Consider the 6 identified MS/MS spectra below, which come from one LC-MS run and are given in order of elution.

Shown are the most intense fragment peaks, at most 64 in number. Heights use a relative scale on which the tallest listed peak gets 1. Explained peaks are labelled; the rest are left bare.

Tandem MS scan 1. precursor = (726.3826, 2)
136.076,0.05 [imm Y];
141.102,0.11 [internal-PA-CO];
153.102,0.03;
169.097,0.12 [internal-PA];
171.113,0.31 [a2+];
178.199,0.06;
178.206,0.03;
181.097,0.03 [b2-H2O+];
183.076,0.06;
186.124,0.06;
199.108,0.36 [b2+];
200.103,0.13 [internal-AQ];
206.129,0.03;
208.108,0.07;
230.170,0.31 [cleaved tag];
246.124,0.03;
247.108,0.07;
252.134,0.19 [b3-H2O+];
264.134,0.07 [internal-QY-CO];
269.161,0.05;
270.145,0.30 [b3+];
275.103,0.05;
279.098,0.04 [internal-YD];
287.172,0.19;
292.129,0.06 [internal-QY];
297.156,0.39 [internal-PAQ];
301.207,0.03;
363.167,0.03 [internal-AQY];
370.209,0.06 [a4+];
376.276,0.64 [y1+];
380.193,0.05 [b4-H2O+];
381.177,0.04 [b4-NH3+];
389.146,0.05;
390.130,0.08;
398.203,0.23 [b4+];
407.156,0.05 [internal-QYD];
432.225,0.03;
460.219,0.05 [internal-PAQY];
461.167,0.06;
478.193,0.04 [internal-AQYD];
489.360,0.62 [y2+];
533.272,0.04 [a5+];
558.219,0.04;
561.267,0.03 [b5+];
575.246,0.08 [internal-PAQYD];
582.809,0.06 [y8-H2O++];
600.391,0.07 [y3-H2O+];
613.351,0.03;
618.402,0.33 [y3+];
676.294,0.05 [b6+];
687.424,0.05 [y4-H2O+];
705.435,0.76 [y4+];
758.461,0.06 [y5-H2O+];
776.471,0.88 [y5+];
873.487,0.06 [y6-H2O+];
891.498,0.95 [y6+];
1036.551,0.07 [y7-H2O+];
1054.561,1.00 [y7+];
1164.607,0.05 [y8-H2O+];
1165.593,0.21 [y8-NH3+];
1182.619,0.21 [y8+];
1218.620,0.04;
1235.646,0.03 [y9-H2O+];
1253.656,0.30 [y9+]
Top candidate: TPAQYDASELK(tmt)
Match confidence: 99%
Modified residues: a TMT 6/10/11-plex tag on K11
Elemental formula: C61[13C]4H103N14[15N]O22
Matched intensity: 90%
Measured neutral mass: 1450.751 Da

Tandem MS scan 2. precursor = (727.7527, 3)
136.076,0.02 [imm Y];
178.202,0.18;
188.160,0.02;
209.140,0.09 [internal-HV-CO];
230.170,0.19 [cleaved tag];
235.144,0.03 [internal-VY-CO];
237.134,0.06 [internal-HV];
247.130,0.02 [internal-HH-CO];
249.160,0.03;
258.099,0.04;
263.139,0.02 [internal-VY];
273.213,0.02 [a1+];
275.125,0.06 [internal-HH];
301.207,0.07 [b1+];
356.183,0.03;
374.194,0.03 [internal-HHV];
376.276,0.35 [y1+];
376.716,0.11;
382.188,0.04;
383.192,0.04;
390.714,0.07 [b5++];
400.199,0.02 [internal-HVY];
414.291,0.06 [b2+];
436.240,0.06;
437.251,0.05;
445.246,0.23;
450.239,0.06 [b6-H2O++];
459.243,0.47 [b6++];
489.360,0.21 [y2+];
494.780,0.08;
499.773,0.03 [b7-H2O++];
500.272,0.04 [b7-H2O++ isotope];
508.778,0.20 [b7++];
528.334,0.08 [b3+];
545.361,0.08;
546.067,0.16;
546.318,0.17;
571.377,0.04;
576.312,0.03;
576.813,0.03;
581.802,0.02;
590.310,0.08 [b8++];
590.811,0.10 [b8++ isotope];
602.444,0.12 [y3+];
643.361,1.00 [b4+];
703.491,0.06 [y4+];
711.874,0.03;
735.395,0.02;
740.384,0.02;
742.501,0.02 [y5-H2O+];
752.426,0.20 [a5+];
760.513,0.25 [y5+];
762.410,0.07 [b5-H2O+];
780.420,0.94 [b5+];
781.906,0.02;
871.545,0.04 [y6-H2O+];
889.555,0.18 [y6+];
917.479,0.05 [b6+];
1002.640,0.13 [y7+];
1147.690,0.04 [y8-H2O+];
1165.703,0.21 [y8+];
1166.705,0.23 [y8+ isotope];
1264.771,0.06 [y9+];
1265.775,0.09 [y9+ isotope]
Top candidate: (tmt)-ALNDHHVYLEGTLLK(tmt)
Match confidence: 99%
Modified residues: a TMT 6/10/11-plex tag on the N-terminus and a TMT 6/10/11-plex tag on K15
Elemental formula: C94[13C]8H163N23[15N]2O27
Matched intensity: 80%
Measured neutral mass: 2180.236 Da

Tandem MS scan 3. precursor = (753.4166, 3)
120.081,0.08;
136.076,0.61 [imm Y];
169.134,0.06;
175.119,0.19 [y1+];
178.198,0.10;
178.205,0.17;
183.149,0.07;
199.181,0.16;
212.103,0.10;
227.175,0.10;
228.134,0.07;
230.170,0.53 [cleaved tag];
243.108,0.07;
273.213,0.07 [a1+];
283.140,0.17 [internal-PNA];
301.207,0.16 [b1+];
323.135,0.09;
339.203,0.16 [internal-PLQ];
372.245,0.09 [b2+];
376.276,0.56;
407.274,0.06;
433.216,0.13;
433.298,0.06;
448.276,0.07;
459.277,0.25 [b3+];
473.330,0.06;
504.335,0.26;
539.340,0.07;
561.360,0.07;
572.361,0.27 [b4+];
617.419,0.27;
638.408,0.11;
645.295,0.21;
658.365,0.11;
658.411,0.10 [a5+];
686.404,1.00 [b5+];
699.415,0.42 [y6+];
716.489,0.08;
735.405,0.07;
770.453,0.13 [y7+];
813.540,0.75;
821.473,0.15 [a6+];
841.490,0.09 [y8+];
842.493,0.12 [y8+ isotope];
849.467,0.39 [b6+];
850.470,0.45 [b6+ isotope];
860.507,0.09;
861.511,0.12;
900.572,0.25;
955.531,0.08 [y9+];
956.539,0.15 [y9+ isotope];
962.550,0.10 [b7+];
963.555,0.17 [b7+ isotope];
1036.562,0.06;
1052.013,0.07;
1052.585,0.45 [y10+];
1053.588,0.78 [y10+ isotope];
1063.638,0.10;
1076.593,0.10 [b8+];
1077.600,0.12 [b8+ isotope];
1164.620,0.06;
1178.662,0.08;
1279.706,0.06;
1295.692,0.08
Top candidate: (tmt)-AASLNYLNQPNAAPLQVSR selected as M+2
Match confidence: 99%
Modified residues: a TMT 6/10/11-plex tag on the N-terminus
Elemental formula: C96[13C]4H163N28[15N]O30
Matched intensity: 59%
Measured neutral mass: 2257.228 Da (M+2 peak)

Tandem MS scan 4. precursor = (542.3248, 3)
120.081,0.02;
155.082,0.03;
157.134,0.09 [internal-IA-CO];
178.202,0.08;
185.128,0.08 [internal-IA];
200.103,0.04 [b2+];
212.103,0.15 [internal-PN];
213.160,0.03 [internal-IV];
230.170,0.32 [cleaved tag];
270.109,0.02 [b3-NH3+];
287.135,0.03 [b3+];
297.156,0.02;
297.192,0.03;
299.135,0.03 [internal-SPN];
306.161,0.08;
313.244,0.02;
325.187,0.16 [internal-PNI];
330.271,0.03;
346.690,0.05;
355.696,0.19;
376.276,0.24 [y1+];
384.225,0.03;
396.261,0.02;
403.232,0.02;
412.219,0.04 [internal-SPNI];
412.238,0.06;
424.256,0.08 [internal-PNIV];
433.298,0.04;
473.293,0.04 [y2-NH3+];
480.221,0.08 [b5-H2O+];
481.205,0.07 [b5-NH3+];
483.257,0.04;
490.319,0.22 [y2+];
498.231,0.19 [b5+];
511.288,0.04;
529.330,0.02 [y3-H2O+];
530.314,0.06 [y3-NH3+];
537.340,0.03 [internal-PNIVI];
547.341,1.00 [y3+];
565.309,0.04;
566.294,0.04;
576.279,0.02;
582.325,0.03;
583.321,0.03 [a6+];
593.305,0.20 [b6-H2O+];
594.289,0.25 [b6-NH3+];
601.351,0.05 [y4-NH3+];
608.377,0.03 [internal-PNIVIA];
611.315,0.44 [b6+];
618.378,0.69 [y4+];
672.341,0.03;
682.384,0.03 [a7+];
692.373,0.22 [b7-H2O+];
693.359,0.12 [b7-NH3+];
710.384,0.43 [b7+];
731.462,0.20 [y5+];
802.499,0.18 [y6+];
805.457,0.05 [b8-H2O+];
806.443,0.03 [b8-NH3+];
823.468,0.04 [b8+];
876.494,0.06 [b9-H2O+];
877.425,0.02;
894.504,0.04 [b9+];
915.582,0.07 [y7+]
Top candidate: QASPNIVIALAGNK(tmt)
Match confidence: 99%
Modified residues: a TMT 6/10/11-plex tag on K14
Elemental formula: C69[13C]4H126N19[15N]O21
Matched intensity: 86%
Measured neutral mass: 1623.953 Da

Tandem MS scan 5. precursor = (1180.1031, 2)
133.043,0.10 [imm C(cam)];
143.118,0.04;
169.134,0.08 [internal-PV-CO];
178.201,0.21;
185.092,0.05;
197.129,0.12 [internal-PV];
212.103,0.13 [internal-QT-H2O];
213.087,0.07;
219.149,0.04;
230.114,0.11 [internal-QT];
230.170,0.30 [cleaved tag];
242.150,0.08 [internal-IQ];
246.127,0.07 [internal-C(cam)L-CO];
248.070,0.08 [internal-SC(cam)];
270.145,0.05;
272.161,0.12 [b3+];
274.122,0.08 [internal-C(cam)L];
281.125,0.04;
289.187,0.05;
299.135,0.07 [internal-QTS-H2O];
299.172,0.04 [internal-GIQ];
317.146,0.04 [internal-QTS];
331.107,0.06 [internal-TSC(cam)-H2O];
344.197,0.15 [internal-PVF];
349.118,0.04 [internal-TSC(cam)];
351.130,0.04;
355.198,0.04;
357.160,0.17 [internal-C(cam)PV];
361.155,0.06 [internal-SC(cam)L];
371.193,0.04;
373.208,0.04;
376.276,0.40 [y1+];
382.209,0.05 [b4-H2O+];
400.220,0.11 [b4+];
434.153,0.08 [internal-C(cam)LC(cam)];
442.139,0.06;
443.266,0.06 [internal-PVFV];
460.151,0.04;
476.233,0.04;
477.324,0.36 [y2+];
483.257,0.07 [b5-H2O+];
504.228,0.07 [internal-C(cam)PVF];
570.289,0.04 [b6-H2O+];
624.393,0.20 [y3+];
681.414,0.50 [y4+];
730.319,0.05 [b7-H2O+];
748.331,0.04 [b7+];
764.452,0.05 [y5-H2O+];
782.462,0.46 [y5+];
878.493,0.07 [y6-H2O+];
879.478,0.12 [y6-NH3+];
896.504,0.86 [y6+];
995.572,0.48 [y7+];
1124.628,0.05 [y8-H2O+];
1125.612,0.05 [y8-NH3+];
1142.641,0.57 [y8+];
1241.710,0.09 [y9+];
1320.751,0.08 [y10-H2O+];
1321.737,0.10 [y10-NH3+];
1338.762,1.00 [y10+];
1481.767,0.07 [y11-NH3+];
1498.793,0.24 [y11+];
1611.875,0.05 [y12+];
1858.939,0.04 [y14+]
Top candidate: TGIQTSC(cam)LC(cam)PVFVNTGFTK(tmt)
Match confidence: 99%
Modified residues: carbamidomethylation on C7, carbamidomethylation on C9 and a TMT 6/10/11-plex tag on K19
Elemental formula: C101[13C]4H168N25[15N]O31S2
Matched intensity: 91%
Measured neutral mass: 2358.192 Da

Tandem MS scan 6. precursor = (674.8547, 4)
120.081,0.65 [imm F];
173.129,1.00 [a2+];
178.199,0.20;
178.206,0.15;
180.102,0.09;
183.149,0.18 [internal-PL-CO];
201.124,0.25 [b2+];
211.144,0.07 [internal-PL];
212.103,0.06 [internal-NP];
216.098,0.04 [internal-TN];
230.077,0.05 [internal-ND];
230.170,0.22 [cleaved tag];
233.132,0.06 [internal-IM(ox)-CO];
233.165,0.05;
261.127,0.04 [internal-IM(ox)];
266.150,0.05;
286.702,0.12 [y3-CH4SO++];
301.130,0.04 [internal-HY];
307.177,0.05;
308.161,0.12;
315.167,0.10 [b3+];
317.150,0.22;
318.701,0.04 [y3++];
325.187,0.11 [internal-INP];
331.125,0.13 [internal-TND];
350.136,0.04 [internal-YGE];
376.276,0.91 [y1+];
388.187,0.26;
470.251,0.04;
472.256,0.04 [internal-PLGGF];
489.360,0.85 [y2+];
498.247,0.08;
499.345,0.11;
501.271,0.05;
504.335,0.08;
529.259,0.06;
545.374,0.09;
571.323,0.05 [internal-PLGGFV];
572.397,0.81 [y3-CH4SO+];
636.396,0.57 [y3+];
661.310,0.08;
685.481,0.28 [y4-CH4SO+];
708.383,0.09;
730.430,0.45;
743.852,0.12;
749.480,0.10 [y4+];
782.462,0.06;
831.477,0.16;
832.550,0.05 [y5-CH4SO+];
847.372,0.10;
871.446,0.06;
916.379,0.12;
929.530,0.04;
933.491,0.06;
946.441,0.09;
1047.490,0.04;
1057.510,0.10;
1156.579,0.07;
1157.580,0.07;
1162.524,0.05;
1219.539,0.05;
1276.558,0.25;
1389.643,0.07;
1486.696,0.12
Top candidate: SINPLGGFVHYGEVTNDFIM(ox)LK(tmt)
Match confidence: 90%
Modified residues: oxidation on M20 and a TMT 6/10/11-plex tag on K22
Elemental formula: C121[13C]4H191N28[15N]O35S
Matched intensity: 63%
Measured neutral mass: 2695.390 Da

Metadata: In terms of species, the sample is from Mus musculus. Conditions of this sample: run type: fraction series; material: liver; genotype: Hlcs floxed; time: 24 h fasted; tmt mix: eGFP-injected control and iCre-injected Hlcs liver knockout; fraction: 6. The digestion used trypsin. Acquired on Orbitrap Fusion Lumos with HCD.